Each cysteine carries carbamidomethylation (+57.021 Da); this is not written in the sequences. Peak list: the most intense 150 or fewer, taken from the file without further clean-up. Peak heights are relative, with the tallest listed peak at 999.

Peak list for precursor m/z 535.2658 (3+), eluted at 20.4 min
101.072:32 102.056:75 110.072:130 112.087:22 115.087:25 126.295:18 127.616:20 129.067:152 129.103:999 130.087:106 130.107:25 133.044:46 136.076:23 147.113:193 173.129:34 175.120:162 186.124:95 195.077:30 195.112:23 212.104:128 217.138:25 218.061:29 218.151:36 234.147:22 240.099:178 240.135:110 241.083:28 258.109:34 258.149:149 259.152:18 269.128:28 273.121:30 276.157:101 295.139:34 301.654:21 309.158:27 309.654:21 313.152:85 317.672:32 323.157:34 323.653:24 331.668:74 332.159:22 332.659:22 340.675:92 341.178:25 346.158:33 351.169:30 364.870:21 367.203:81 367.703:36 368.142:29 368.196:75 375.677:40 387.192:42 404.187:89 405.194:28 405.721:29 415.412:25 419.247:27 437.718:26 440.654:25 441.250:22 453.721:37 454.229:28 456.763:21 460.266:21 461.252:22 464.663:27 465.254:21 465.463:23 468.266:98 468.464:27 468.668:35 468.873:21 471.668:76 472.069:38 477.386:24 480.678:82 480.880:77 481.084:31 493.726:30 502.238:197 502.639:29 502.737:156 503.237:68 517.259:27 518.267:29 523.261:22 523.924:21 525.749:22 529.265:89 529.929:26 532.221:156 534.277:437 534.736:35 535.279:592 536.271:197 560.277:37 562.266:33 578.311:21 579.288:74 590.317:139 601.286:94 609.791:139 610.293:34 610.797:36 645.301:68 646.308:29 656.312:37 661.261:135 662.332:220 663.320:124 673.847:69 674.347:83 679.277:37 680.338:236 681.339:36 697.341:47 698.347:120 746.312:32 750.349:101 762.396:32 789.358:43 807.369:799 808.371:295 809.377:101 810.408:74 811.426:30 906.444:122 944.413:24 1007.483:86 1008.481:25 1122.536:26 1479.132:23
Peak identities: 101.07 Imm-Q, 102.06 a1+, 129.10 y1-H2O+, 130.09 y1-NH3+, 130.11 y1-H2O+ isotope, 133.04 Imm-C(cam), 147.11 y1+, 186.12 internal GK, 212.10 internal PN, 218.06 internal GC, 240.10 b2-H2O+, 241.08 b2-NH3+, 258.11 b2+, 258.15 y2-H2O+, 259.15 y2-H2O+ isotope, 276.16 y2+, 295.14 internal PNT-H2O, 313.15 internal PNT, 340.68 b6-H2O++, 341.18 b6-H2O++ isotope, 346.16 internal CGK, 368.20 b3-H2O+, 375.68 y6++, 387.19 y3-H2O+, 404.19 y7++, 441.25 internal KPNT, 453.72 y8++, 465.25 b4-H2O+, 529.27 parent-H2O+++, 579.29 b5-H2O+, 590.32 y5+, 601.29 y11-NH3++, 609.79 y11++, 610.29 y11++ isotope, 610.80 y11++ 2nd isotope, 656.31 b12-NH3++, 673.85 y12++, 674.35 y12++ isotope, 680.34 b6-H2O+, 681.34 b6-H2O+ isotope, 698.35 b6+, 750.35 y6+, 789.36 y7-H2O+, 807.37 y7+, 808.37 y7+ isotope, 809.38 y7+ 2nd isotope, 906.44 y8+, 1007.48 y9+, 1008.48 y9+ isotope
Peptide call: EQKPNTVGCGKEEK (almost certain, 99%)
Mods: only the fixed ones
Calculated mass: 1602.7672 Da
Mass error: +5.2 ppm
Neutral mass: 1602.776 Da

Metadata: The specimen is from Homo sapiens. Conditions of this sample: material: cell line; strain: IOSE397. Proteins were cut into peptides with trypsin. The technique used to fragment the peptides was HCD.